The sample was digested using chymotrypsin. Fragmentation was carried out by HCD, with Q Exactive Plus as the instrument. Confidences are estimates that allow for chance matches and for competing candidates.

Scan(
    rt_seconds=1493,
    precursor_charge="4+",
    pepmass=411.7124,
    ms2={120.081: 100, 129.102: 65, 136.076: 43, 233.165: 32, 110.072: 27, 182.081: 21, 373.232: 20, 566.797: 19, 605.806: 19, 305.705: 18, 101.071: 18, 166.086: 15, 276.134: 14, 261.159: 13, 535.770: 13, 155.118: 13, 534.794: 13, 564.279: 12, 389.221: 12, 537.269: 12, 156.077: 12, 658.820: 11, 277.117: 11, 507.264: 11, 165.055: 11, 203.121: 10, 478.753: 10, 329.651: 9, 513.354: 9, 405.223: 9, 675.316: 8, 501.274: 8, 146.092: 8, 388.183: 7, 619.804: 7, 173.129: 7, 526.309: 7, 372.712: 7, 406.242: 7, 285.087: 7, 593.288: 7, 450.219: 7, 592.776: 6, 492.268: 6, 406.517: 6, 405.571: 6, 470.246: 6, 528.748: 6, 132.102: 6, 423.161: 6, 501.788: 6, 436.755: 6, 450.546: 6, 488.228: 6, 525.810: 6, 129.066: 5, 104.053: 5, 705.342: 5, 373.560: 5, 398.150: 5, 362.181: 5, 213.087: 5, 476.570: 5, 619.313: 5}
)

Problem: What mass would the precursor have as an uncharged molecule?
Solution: First m/z − 1.00728, then × 4: 1642.820 Da.

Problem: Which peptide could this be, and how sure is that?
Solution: FIQQGGGPDKKGHQF
Assignment confidence: near certain

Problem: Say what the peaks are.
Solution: y1 (166.086), y4 (488.228), y6 2+ (372.712), y8 2+ (478.753), y9 2+ (507.264), y10 2+ (535.770), y11 2+ (564.279), b2 (261.159), b3 (389.221), b12 3+ (405.223), y2-H2O (276.134), y2-NH3 (277.117), y8-NH3 2+ (470.246), y12-H2O 2+ (619.313), y12-NH3 2+ (619.804), a2 (233.165), immonium Q (101.071), immonium H (110.072), immonium F (120.081)

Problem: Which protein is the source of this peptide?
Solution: ATP-dependent RNA helicase DDX1 (DDX1, Q92499), residues 526 to 540.

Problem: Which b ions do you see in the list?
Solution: b2, b3 and b12.

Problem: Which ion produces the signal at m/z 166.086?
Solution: Identity of m/z 166.086: y1 - the last residue (F), charge 1+.

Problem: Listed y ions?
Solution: y1, y4, y6, y8, y9, y10 and y11.